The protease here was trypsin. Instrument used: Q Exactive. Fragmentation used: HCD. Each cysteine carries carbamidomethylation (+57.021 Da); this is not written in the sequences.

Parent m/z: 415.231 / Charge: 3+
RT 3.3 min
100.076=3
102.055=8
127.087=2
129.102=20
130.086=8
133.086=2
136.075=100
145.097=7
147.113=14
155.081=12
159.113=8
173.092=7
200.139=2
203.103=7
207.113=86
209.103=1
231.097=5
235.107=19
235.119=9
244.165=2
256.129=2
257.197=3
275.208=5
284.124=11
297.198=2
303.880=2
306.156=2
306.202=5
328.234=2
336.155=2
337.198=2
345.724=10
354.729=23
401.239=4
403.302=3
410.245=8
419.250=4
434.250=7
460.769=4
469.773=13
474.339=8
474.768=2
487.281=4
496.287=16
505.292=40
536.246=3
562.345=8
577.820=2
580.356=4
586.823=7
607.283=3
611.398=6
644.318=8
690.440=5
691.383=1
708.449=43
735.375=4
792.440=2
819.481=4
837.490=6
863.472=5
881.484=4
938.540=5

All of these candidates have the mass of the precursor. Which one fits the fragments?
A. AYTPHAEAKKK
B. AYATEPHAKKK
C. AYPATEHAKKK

Pick B, AYATEPHAKKK. Count the b and y ions that match: 8 for A, 15 for B and 9 for C.

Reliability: 0.99
Peak identities: 136.08 -> imm(Y), 207.11 -> a2+, 708.45 -> y6+, 505.29 -> y9++, 354.73 -> y6++, 129.10 -> y1-H2O+, 235.11 -> b2+, 496.29 -> y9-H2O++, 147.11 -> y1+, 469.77 -> y8++, 155.08 -> internal AT-H2O, 235.12 -> internal PH, 130.09 -> y1-NH3+, 474.34 -> y4+, 410.25 -> y7-H2O++, 562.35 -> internal PHAKK, 102.06 -> imm(E), 586.82 -> y10++, 434.25 -> internal PHAK, 173.09 -> internal AT, 203.10 -> internal TE-CO, 145.10 -> internal AT-CO, 611.40 -> y5+, 837.49 -> y7+, 938.54 -> y8+, 306.20 -> y5++, 231.10 -> internal TE, 275.21 -> y2+, 419.25 -> y7++, 460.77 -> y8-H2O++, 819.48 -> y7-H2O+, 257.20 -> y2-H2O+, 403.30 -> y3+, 306.16 -> internal PHA, 328.23 -> internal AKK, 577.82 -> y10-H2O++, 337.20 -> y9+++, 200.14 -> internal AK, 336.16 -> internal YAT, 209.10 -> internal HA